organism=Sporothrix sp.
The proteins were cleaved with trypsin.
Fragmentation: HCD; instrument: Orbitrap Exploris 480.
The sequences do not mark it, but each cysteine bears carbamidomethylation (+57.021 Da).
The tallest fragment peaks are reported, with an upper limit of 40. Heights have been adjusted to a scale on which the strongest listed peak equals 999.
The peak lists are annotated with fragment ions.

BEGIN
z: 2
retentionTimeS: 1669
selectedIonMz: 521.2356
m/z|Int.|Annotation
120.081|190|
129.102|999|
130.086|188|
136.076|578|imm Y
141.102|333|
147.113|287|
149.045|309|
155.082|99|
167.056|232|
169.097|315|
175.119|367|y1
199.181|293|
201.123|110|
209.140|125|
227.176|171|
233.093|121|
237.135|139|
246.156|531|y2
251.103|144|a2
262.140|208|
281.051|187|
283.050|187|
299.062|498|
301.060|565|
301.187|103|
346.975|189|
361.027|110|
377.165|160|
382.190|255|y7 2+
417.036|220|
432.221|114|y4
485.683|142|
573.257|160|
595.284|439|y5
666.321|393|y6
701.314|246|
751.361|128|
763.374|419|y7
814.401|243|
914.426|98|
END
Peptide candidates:
1. YDPAYADAR	very high
Modifications: none; Precursor mass error: +0.3 ppm; Explained intensity: 31%; Bond coverage: 6 of 8; Neutral mass: 1040.457 Da; Order not shown by the fragments: Y1-D2, A6-D7